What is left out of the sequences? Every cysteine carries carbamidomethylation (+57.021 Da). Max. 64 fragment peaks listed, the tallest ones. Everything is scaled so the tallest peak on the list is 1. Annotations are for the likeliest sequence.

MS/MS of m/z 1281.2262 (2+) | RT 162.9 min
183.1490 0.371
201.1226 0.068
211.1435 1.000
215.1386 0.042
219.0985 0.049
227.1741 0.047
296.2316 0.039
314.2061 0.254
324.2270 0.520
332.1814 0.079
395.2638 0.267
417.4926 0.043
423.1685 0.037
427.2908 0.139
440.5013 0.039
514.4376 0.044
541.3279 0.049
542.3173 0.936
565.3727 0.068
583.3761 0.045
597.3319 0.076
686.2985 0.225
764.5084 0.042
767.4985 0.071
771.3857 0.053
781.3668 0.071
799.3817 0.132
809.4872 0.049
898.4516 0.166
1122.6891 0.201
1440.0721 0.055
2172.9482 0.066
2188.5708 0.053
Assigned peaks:
- 219.0985: y2
- 332.1814: y3
- 542.3173: y5
- 201.1226: b2
- 314.2061: b3
- 427.2908: b4
- 583.3761: b6
- 767.4985: b8
- 1122.6891: b11
- 565.3727: b6-H2O
- 324.2270: int. PLI
- 395.2638: int. PLIA
Peptide call: SLILVGLAQNLPDSTLGDLVPLIAE, 90%
Formula: C116H197N27O37 | Precursor mass error: +0.6 ppm | Explained intensity: 50% | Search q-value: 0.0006 | Termini: one end was not made by the enzyme

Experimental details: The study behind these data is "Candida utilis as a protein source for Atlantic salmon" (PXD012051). Source organism: Salmo salar. Protease used: trypsin. The experiment used Q Exactive as its mass spectrometer.